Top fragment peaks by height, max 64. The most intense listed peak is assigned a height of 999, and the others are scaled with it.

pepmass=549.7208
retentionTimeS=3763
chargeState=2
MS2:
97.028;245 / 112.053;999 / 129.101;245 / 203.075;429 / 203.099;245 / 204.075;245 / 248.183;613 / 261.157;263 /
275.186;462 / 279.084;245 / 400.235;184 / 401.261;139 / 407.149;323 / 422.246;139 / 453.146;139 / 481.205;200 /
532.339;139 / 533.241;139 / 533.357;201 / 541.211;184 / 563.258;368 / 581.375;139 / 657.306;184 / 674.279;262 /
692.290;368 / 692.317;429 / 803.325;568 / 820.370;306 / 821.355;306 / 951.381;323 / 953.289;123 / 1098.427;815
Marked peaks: y2 (261.157), y5 (563.258), y6 (692.290), y7 (820.370), b2 (279.084), b3 (407.149), y1-18 (129.101), y6-18 (674.279), y7-17 (803.325), precursor-17^2+ (541.211)
Top hit: M[Oxidation]MQEAC[Carbamidomethyl]ANK
Confidence: 0.55
Alternatives: MM[Oxidation]QEAC[Carbamidomethyl]ANK (confidence 0.40)
The doubt is over which residue is modified.
Observed mass: 1097.427 Da

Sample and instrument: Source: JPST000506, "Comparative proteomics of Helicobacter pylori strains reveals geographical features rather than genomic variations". Conditions of this sample: organism: Helicobacter pylori. Digestion enzyme: trypsin.